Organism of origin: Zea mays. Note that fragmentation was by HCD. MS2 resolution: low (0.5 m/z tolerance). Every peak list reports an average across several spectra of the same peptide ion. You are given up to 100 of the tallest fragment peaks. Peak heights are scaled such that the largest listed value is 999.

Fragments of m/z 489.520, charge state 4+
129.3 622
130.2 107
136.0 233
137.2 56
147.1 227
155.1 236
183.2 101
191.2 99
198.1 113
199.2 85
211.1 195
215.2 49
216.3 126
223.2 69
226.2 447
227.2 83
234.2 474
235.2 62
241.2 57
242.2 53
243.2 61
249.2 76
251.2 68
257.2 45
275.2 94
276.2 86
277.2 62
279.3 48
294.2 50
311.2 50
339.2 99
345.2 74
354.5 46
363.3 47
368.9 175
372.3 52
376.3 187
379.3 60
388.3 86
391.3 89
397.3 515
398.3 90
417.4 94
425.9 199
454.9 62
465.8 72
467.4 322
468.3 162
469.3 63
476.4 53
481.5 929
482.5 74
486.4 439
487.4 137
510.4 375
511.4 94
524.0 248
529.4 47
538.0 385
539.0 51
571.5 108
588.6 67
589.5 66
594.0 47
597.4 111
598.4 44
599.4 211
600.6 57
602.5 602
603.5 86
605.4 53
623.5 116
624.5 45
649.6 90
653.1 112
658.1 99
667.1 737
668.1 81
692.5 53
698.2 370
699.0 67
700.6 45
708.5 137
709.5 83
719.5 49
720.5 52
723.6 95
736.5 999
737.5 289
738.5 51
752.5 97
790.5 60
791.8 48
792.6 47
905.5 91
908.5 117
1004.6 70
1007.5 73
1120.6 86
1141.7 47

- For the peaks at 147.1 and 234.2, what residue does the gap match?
  The separation is 87.1, consistent with serine (S) at residue mass 87.0.

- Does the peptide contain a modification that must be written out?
  No, none to report.

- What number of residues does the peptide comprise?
  Peptide length = 16 residues.

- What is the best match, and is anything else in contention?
  RLTDLHPQIEELLYSK
Conf.: almost certain, 99%

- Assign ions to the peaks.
  147.1 (y1), 234.2 (y2), 397.3 (y3), 510.4 (y4), 623.5 (y5), 752.5 (y6), 486.4 (b4), 599.4 (b5), 736.5 (b6), 368.9 (b6^2), 417.4 (b7^2), 481.5 (b8^2), 538.0 (b9^2), 602.5 (b10^2), 667.1 (b11^2), 723.6 (b12^2), 216.3 (y2-H2O), 379.3 (y3-H2O), 605.4 (y5-H2O), 719.5 (b6-NH3), 658.1 (b11-H2O^2), 129.3 (a1), 708.5 (a6), 398.3 (y3 iso1), 487.4 (b4 iso1), 511.4 (y4 iso1), 600.6 (b5 iso1), 624.5 (y5 iso1), 737.5 (b6 iso1)

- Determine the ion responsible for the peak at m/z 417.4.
  You are looking at b7^2 at m/z 417.4, which corresponds to the first 7 residues (RLTDLHP), charge 2+.